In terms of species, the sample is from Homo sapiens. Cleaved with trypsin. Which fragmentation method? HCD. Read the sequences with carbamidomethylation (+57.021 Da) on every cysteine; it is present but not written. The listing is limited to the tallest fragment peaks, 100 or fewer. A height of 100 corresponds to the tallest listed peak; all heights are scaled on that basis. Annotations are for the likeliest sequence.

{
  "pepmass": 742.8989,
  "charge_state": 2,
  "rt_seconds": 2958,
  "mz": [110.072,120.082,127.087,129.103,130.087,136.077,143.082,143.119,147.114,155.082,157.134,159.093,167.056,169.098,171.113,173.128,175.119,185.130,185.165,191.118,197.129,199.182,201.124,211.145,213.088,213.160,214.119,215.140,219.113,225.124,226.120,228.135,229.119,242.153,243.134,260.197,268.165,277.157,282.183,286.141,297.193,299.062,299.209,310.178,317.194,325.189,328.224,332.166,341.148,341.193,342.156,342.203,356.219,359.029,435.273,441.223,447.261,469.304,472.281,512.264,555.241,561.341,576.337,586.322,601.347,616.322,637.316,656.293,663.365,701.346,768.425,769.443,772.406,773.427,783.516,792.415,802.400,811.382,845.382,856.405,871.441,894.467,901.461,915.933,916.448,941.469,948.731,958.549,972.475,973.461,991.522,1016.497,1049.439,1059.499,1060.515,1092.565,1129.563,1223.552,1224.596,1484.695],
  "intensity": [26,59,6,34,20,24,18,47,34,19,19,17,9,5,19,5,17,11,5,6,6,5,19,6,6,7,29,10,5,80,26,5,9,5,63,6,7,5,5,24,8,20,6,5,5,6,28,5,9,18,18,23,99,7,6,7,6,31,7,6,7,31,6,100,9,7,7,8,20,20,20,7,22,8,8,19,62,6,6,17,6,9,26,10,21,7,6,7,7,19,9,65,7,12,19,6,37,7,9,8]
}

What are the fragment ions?
147.114,y1
586.322,y5
701.346,y6
802.400,y7
901.461,y8
1016.497,y9
1129.563,y10
243.134,b2
356.219,b3
469.304,b4
129.103,y1-H2O
130.087,y1-NH3
225.124,b2-H2O
215.140,a2
328.224,a3
341.148,internal-PEN
342.203,internal-LLD

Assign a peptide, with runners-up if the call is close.
(ac)-TVLLDVTDPENVK, 0.99

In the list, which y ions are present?
y1, y5, y6, y7, y8, y9 and y10.

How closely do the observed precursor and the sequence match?
Error in ppm: +4.2 (calculated m/z 742.8958).

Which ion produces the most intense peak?
m/z 586.322, ion y5, the last 5 residues (PENVK), charge 1+.

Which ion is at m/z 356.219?
The ion observed at m/z 356.219 is b3. It represents the first 3 residues (TVL), charge 1+.